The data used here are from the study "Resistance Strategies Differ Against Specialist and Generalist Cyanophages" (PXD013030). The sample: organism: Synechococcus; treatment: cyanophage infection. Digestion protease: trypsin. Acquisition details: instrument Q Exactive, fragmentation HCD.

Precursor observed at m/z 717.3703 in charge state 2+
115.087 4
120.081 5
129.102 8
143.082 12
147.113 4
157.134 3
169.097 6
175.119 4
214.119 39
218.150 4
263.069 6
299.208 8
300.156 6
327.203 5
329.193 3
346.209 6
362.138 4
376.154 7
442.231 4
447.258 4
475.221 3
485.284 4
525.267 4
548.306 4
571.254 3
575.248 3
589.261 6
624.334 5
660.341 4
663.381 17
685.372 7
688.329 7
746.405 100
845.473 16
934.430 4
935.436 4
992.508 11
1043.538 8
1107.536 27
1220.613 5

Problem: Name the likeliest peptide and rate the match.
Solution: {"AAALN[Deamidated]M[Oxidation]VPTTTGAAK": "secure, 99%"}

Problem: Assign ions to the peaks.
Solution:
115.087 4 a2
120.081 5 ?
129.102 8 y1-H2O
143.082 12 b2
147.113 4 y1
157.134 3 ?
169.097 6 ?
175.119 4 ?
214.119 39 b3
218.150 4 y2
263.069 6 internal-N[Deamidated]M[Oxidation]
299.208 8 a4
300.156 6 internal-ALN[Deamidated]
327.203 5 b4
329.193 3 ?
346.209 6 y4
362.138 4 internal-N[Deamidated]M[Oxidation]V
376.154 7 internal-LN[Deamidated]M[Oxidation]
442.231 4 b5
447.258 4 y5
475.221 3 internal-LN[Deamidated]M[Oxidation]V
485.284 4 ?
525.267 4 b6-CH4SO
548.306 4 y6
571.254 3 b6-H2O
575.248 3 ?
589.261 6 b6
624.334 5 b7-CH4SO
660.341 4 a7
663.381 17 ?
685.372 7 prec-CH4SO++
688.329 7 b7
746.405 100 y8
845.473 16 y9
934.430 4 ?
935.436 4 ?
992.508 11 y10
1043.538 8 y11-CH4SO
1107.536 27 y11
1220.613 5 y12

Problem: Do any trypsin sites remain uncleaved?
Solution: Zero missed sites.

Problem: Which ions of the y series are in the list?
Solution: y1, y2, y4, y5, y6, y8, y9, y10, y11 and y12.

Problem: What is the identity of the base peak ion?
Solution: m/z 746.405 is assigned as y8, that is, the last 8 residues (PTTTGAAK), charge 1+.

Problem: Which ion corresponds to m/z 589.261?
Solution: m/z: 589.261 | Ion: b6 | Description: the first 6 residues (AAALNM), charge 1+